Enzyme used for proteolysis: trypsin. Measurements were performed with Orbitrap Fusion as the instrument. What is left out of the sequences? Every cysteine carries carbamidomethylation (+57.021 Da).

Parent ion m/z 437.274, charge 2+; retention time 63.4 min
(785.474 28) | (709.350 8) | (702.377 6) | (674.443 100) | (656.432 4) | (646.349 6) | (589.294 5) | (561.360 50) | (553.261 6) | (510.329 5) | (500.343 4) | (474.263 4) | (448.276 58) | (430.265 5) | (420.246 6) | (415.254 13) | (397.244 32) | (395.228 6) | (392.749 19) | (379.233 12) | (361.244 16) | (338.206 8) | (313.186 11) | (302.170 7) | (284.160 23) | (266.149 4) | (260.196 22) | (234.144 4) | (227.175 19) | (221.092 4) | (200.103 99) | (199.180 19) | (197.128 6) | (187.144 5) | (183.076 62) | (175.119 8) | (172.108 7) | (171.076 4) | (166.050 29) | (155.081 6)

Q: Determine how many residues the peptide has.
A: It contains 8 residues.

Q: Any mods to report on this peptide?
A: Negative.

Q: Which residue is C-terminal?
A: K, lysine.

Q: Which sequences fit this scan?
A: AQLISTIK, probability 99%

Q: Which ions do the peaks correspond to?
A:
* 172.108 = a2
* 183.076 = b2-NH3
* 199.180 = internal LI-CO
* 200.103 = b2
* 227.175 = internal LI
* 260.196 = y2
* 284.160 = internal IST-H2O
* 302.170 = internal IST
* 313.186 = b3
* 361.244 = y3
* 392.749 = y7-H2O++
* 415.254 = internal LIST
* 430.265 = y4-H2O
* 448.276 = y4
* 561.360 = y5
* 656.432 = y6-H2O
* 674.443 = y6
* 785.474 = y7-NH3

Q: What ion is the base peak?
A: The peak at m/z 674.443 is the ion y6, which here means the last 6 residues (LISTIK), charge 1+.

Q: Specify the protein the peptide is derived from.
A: SPFH domain/band 7 family protein (SPO2617, Q5LQ79, Ruegeria pomeroyi), residues 144 to 151.

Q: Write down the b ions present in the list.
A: b2 and b3.

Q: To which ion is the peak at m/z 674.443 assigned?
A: The signal at m/z 674.443 is annotated y6: the last 6 residues (LISTIK), charge 1+.